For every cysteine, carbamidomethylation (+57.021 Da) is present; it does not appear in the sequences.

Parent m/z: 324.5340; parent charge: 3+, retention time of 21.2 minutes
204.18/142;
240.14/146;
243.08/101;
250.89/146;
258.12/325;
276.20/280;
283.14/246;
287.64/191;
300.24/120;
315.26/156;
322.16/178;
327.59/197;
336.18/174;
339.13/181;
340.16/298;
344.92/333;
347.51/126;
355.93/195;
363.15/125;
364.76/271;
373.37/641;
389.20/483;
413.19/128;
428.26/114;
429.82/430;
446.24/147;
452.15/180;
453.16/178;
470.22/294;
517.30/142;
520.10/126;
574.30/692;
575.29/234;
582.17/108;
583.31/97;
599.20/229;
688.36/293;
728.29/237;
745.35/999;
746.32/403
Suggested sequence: ILGNGKLEK
Certainty: 99%
Other possibilities: none close
Elemental formula: C43H78N12O13
Calculated mass: 970.5811 Da
Precursor error: -1.0 ppm
Share of listed intensity explained: 58%
Backbone bonds with an ion: 8 of 8
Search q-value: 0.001
Taxon: Bacillus subtilis
Measured neutral mass: 970.580 Da
Order not shown by the fragments: none
Fragment ions: y2-H2O = 258.12; y2 = 276.20; b6-H2O^2 = 283.14; y5^2 = 287.64; y6^2 = 344.92; y7^2 = 373.37; y3 = 389.20; b8^2 = 413.19; y8^2 = 429.82; y4 = 517.30; y5 = 574.30; y5+i = 575.29; y6 = 688.36; y7 = 745.35; y7+i = 746.32

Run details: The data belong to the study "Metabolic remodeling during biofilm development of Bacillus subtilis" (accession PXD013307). The material is from Bacillus subtilis subsp. subtilis NCIB 3610 = ATCC 6051 = DSM 10. Experimental condition: strain: NCIB 3610; material: pellicle biofilm cells; time: 28 h. Cleaved with trypsin. Fragmented by HCD. MS2 resolution: low (0.5 m/z tolerance).